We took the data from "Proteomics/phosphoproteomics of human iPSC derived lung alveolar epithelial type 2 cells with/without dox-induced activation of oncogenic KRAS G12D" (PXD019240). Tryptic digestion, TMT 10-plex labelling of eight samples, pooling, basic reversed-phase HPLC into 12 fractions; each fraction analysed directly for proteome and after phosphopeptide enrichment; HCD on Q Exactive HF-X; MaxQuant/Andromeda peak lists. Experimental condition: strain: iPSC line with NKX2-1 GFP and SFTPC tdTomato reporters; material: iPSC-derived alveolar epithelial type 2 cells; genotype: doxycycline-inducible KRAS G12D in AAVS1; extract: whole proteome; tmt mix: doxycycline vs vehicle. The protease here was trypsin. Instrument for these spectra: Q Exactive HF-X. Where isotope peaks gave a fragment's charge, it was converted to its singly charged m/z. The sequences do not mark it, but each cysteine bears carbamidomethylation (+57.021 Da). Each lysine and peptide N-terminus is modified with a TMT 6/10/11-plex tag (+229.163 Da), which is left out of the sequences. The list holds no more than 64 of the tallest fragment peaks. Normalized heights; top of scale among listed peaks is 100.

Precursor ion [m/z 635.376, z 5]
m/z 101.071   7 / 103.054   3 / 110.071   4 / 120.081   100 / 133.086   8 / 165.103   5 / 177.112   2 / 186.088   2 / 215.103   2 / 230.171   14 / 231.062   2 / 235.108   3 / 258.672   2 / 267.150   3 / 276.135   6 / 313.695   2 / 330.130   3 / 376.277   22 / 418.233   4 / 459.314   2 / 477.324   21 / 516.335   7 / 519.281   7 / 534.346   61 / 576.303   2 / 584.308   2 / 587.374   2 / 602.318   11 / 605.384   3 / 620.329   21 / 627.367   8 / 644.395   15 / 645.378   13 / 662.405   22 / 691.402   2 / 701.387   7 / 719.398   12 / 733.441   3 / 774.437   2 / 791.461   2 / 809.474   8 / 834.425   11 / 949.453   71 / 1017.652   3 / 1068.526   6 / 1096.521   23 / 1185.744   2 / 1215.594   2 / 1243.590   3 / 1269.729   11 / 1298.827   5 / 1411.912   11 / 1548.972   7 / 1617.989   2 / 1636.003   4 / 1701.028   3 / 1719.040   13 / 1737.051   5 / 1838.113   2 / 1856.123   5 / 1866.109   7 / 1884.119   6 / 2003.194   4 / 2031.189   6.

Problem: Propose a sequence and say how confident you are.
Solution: IGYPKPALLHSTFFPALQGAQTK
Probability correct: 0.98
Also possible: none

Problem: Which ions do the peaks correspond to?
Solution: 101.071: Imm-Q | 110.071: Imm-H | 120.081: Imm-F | 230.171: whole tag | 376.277: y1 | 459.314: y2-H2O | 477.324: y2 | 587.374: y3-H2O | 605.384: y3 | 645.378: y10²⁺ | 733.441: y5 | 1017.652: b5 | 1185.744: b7 | 1298.827: b8 | 1411.912: b9 | 1548.972: b10 | 1617.989: b11-H2O | 1636.003: b11 | 1719.040: b12-H2O | 1737.051: b12 | 1856.123: a13 | 1866.109: b13-H2O | 1884.119: b13 | 2003.194: a14 | 2031.189: b14